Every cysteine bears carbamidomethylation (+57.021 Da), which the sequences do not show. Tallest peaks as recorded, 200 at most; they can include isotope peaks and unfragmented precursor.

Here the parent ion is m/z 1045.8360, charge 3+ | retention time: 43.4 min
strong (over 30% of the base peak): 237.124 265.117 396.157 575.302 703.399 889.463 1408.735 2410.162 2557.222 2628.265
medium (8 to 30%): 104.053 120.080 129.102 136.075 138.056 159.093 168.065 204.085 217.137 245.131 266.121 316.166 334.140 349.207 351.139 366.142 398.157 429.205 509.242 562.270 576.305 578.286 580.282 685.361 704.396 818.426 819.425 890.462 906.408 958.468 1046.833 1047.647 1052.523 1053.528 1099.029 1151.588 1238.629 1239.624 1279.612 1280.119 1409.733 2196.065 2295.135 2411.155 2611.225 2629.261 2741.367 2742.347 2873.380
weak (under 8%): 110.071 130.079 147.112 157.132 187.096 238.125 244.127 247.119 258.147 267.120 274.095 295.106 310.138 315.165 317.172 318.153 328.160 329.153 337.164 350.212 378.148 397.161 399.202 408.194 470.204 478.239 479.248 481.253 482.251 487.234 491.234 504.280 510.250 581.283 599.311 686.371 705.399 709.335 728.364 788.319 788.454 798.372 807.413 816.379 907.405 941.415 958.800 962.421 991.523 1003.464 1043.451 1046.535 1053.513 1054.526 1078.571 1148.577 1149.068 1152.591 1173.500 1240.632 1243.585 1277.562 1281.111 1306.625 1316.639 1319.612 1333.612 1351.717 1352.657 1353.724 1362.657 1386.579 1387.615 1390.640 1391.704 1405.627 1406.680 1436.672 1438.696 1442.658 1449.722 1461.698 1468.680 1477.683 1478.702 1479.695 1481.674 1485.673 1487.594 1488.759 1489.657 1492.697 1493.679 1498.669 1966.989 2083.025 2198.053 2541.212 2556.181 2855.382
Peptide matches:
* TYMLAFDVNDEKNWGLSVYADKPETTK, probability 99%
Precursor error: -1.4 ppm | Cleavages seen: 15 of 26 | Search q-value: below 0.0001 | Source protein: Alpha-1-acid glycoprotein 1 (ORM1, P02763) | Residues: 127-153 | Species: Homo sapiens | Order taken from the database: T1-Y2, F6-W14, P23-E24
Peak assignments: y1 at 147.112, y3 at 349.207, y5 at 575.302, y6 at 703.399, y7 at 818.426, y8 at 889.463, y9 at 1052.523, y10 at 1151.588, y11 at 1238.629, y12 at 1351.717, y13 at 1408.735, y22 at 2556.181, b2 at 265.117, b3 at 396.157, b4 at 509.242, b5 at 580.282, y1-H2O at 129.102, y13-NH3 at 1391.704, b3-H2O at 378.148, b4-H2O at 491.234, b5-H2O at 562.270, b6-H2O at 709.335, a2 at 237.124, ML-CO internal at 217.137, DK internal at 244.127, ML internal at 245.131, EK internal at 258.147, ADK internal at 315.165, MLA internal at 316.166, AFD internal at 334.140, YML internal at 408.194, M immonium at 104.053, F immonium at 120.080, Y immonium at 136.075, W immonium at 159.093, a2 isotope at 238.125, b2 isotope at 266.121, MLA internal isotope at 317.172, b3 isotope at 397.161, b4 isotope at 510.250, y5 isotope at 576.305, b5 isotope at 581.283, y6 isotope at 704.396, y6 2nd isotope at 705.399, y8 isotope at 890.462, y9 isotope at 1053.528, y9 2nd isotope at 1054.526, y10 isotope at 1152.591, y11 isotope at 1239.624, y11 2nd isotope at 1240.632, y13 isotope at 1409.733

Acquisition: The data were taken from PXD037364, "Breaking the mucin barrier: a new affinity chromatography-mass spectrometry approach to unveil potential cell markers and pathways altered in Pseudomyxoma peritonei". The study covers Homo sapiens and Trypanosoma cruzi cruzi. Digested with trypsin. Acquisition was done on TripleTOF 6600.